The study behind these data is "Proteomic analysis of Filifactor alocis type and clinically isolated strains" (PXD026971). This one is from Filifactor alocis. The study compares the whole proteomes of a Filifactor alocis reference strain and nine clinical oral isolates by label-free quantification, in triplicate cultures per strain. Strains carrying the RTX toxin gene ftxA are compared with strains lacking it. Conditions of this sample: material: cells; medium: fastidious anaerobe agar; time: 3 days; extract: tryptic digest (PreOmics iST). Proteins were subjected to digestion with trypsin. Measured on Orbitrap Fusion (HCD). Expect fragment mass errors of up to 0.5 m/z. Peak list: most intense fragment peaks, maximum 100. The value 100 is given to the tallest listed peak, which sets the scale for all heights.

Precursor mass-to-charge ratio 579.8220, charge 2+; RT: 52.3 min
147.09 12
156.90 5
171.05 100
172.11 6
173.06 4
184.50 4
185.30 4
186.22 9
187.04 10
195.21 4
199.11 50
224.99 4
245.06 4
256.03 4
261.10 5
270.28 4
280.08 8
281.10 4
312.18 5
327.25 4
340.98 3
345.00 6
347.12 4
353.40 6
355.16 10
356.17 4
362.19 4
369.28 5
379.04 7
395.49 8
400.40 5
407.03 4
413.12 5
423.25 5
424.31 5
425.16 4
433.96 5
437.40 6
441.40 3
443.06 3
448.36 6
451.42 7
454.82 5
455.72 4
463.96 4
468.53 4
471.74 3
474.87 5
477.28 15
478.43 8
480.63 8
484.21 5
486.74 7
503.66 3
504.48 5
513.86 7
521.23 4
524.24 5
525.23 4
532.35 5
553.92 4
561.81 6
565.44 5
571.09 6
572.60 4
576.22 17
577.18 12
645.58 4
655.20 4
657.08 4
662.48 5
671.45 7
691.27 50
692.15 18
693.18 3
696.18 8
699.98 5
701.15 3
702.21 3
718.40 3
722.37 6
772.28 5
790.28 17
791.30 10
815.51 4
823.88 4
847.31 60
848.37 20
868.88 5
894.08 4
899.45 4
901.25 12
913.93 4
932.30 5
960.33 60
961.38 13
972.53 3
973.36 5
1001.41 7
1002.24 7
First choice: VVIGVDVDQSK
Confidence: confident
Modified residues: none
Chemical formula: C50H87N13O18
Calculated mass: 1157.6292 Da
Mass error: +0.2 ppm
Share of listed intensity explained: 52%
Bond coverage: 8 of 10
Species: Filifactor alocis
Precursor neutral mass: 1157.629 Da
Ion assignments:
mz,ion
147.09,y1
171.05,a2
199.11,b2
312.18,b3
362.19,y3
369.28,b4
477.28,y4
576.22,y5
691.27,y6
692.15,y6 M+1
772.28,y7-H2O
790.28,y7
791.30,y7 M+1
847.31,y8
848.37,y8 M+1
960.33,y9
961.38,y9 M+1